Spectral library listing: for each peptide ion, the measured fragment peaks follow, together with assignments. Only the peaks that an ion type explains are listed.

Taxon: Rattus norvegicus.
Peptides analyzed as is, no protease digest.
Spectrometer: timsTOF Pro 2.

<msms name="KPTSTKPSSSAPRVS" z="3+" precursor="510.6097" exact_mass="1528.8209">
<mass>325.192 458.266 497.269 504.611 515.278 529.307 612.326 616.333 626.343 703.360 772.397 790.400 869.438 887.452 1015.552 1203.658 1304.664 1383.708 1401.712</mass>
<I>41 190 40 35 166 64 27 125 35 236 31 326 34 784 36 127 332 215 1000</I>
<label>"internal APR" "y4" "b5-H2O" "p-H2O+++" "b5" "y5" "internal PTSTKP" "y6" "b6-NH3" "y7" "y8-H2O" "y8" "y9-H2O" "y9" "y10" "y12" "y13" "y14-H2O" "y14"</label>
</msms>
Match probability: 99%